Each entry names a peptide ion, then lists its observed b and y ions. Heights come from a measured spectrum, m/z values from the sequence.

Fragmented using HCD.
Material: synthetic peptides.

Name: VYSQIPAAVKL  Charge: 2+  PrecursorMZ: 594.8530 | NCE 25
260.197 Th, 21 y2
263.139 Th, 37 b2
350.171 Th, 7 b3
359.265 Th, 3 y3
430.302 Th, 1 y4
463.787 Th, 6 y9(2+)
478.230 Th, 10 b4
501.340 Th, 2 y5
545.319 Th, 8 y10(2+)
591.314 Th, 16 b5
598.392 Th, 75 y6
711.476 Th, 18 y7
830.441 Th, 4 b8
839.535 Th, 11 y8
926.567 Th, 100 y9
929.509 Th, 9 b9
1089.630 Th, 11 y10

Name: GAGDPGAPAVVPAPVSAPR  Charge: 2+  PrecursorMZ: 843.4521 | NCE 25
272.172 Th, 2 y2
301.114 Th, 3 b4
398.167 Th, 3 b5
430.241 Th, 1 y4
455.188 Th, 3 b6
526.226 Th, 78 b7
580.843 Th, 9 y12(2+)
616.362 Th, 1 y13(2+)
623.278 Th, 1 b8
626.362 Th, 4 y6
693.399 Th, 62 y15(2+)
694.315 Th, 4 b9
793.384 Th, 10 b10
794.452 Th, 46 y8
892.452 Th, 17 b11
893.520 Th, 21 y9
992.589 Th, 7 y10
1060.542 Th, 2 b13
1063.626 Th, 3 y11
1160.679 Th, 100 y12
1231.716 Th, 3 y13
1288.737 Th, 3 y14
1385.790 Th, 5 y15

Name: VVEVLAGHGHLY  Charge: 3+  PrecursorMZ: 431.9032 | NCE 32
182.081 Th, 36 y1
199.144 Th, 76 b2
295.165 Th, 36 y2
313.656 Th, 12 y5(2+)
328.187 Th, 51 b3
342.167 Th, 20 y6(2+)
377.685 Th, 41 y7(2+)
427.255 Th, 2 b4
432.224 Th, 67 y3
434.227 Th, 61 y8(2+)
483.761 Th, 22 y9(2+)
489.246 Th, 43 y4
548.283 Th, 12 y10(2+)
597.817 Th, 6 y11(2+)
626.305 Th, 28 y5
683.326 Th, 66 y6
754.363 Th, 100 y7
867.447 Th, 73 y8
966.516 Th, 19 y9
1095.558 Th, 4 y10

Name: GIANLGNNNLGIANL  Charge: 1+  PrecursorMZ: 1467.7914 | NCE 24
469.277 Th, 5 b5
487.287 Th, 3 y5
600.372 Th, 7 y6
640.341 Th, 2 b7
714.414 Th, 11 y7
754.384 Th, 16 b8
828.457 Th, 21 y8
868.427 Th, 31 b9
942.500 Th, 11 y9
981.511 Th, 92 b10
999.522 Th, 40 y10
1038.533 Th, 22 b11
1112.606 Th, 25 y11
1151.617 Th, 100 b12
1222.654 Th, 66 b13
1226.649 Th, 28 y12
1297.686 Th, 29 y13
1336.697 Th, 59 b14

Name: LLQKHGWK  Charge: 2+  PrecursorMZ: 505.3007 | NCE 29
147.113 Th, 28 y1
227.175 Th, 37 b2
333.192 Th, 11 y2
355.234 Th, 14 b3
390.214 Th, 30 y3
392.217 Th, 26 y6(2+)
432.248 Th, 6 b7(2+)
448.759 Th, 79 y7(2+)
483.329 Th, 1 b4
527.273 Th, 52 y4
655.367 Th, 46 y5
677.409 Th, 8 b6
783.426 Th, 100 y6
863.489 Th, 21 b7
896.510 Th, 24 y7

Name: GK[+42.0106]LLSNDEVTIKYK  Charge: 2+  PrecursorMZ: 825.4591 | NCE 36
147.113 Th, 5 y1
228.134 Th, 100 b2
310.176 Th, 15 y2
341.218 Th, 36 b3
438.271 Th, 19 y3
551.355 Th, 8 y4
652.403 Th, 10 y5
751.471 Th, 4 y6
880.514 Th, 4 y7
995.541 Th, 3 y8
1109.584 Th, 3 y9
1196.616 Th, 13 y10
1309.700 Th, 8 y11
1422.784 Th, 4 y12

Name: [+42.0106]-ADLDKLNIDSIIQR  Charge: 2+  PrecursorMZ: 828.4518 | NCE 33
175.119 Th, 19 y1
229.082 Th, 21 b2
303.178 Th, 13 y2
342.166 Th, 28 b3
416.262 Th, 17 y3
457.193 Th, 9 b4
529.346 Th, 5 y4
585.288 Th, 4 b5
600.359 Th, 33 y10(2+)
616.378 Th, 64 y5
657.872 Th, 11 y11(2+)
698.372 Th, 24 b6
714.414 Th, 11 y12(2+)
731.405 Th, 44 y6
741.396 Th, 2 b13(2+)
771.928 Th, 6 y13(2+)
812.415 Th, 11 b7
844.489 Th, 31 y7
925.499 Th, 3 b8
958.532 Th, 100 y8
1040.526 Th, 4 b9
1071.616 Th, 81 y9
1127.558 Th, 1 b10
1199.711 Th, 16 y10
1314.738 Th, 22 y11

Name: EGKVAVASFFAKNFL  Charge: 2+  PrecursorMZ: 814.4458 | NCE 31
132.102 Th, 4 y1
187.071 Th, 2 b2
279.170 Th, 20 y2
315.166 Th, 43 b3
393.213 Th, 9 y3
414.235 Th, 100 b4
485.272 Th, 69 b5
521.308 Th, 58 y4
584.340 Th, 50 b6
592.345 Th, 35 y5
618.343 Th, 4 b12(2+)
655.377 Th, 22 b7
657.366 Th, 4 y12(2+)
675.364 Th, 21 b13(2+)
721.414 Th, 9 y13(2+)
739.414 Th, 22 y6
742.409 Th, 9 b8
748.898 Th, 14 b14(2+)
749.924 Th, 4 y14(2+)
886.482 Th, 14 y7
889.478 Th, 9 b9
973.514 Th, 20 y8
1036.546 Th, 14 b10
1044.551 Th, 34 y9
1107.583 Th, 15 b11
1143.620 Th, 21 y10
1214.657 Th, 35 y11
1235.678 Th, 10 b12
1313.725 Th, 12 y12
1349.721 Th, 4 b13

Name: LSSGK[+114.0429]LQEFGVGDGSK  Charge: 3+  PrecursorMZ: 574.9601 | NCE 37
147.113 Th, 15 y1
201.123 Th, 27 b2
234.145 Th, 12 y2
291.166 Th, 59 y3
406.193 Th, 17 y4
463.215 Th, 97 y5
562.283 Th, 25 y6
587.315 Th, 18 b5
619.305 Th, 100 y7
700.399 Th, 5 b6
766.373 Th, 57 y8
895.416 Th, 40 y9
957.500 Th, 5 b8
1023.474 Th, 18 y10
1136.558 Th, 27 y11

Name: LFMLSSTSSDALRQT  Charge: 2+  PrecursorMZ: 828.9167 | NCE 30
120.066 Th, 5 y1
248.124 Th, 2 y2
261.160 Th, 100 b2
392.200 Th, 45 b3
404.225 Th, 12 y3
505.284 Th, 4 b4
517.309 Th, 6 y4
533.262 Th, 1 y10(2+)
588.346 Th, 20 y5
592.316 Th, 2 b5
633.320 Th, 3 y12(2+)
703.373 Th, 9 y6
705.358 Th, 3 b13(2+)
790.405 Th, 14 y7
877.437 Th, 31 y8
978.485 Th, 33 y9
1065.517 Th, 39 y10
1152.549 Th, 65 y11
1265.633 Th, 27 y12
1396.674 Th, 16 y13
1409.709 Th, 2 b13
1543.742 Th, 2 y14

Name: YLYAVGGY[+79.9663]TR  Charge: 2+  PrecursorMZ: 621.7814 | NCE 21
276.167 Th, 2 y2
277.155 Th, 30 b2
366.657 Th, 3 y6(2+)
440.218 Th, 20 b3
483.708 Th, 31 y8(2+)
511.255 Th, 28 b4
519.196 Th, 2 y3
540.250 Th, 2 y9(2+)
576.218 Th, 15 y4
610.324 Th, 32 b5
633.239 Th, 100 y5
667.345 Th, 6 b6
732.308 Th, 38 y6
803.345 Th, 30 y7
966.408 Th, 40 y8
967.396 Th, 10 b8
1079.492 Th, 1 y9

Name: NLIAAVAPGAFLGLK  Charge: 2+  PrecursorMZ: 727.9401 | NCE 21
147.113 Th, 2 y1
228.134 Th, 38 b2
317.218 Th, 4 y3
341.218 Th, 67 b3
412.255 Th, 28 b4
430.302 Th, 1 y4
483.293 Th, 37 b5
577.371 Th, 2 y5
582.361 Th, 45 b6
614.377 Th, 15 y13(2+)
648.408 Th, 1 y6
653.398 Th, 32 b7
705.429 Th, 2 y7
802.482 Th, 100 y8
873.519 Th, 85 y9
972.588 Th, 44 y10
1043.625 Th, 36 y11
1114.662 Th, 73 y12
1138.662 Th, 1 b12
1227.746 Th, 14 y13
1308.767 Th, 1 b14

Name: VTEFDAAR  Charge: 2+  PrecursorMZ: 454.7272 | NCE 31
175.119 Th, 14 y1
201.123 Th, 21 b2
246.156 Th, 5 y2
290.148 Th, 2 y5(2+)
317.193 Th, 43 y3
405.193 Th, 2 y7(2+)
432.220 Th, 27 y4
579.289 Th, 73 y5
708.331 Th, 100 y6
809.379 Th, 68 y7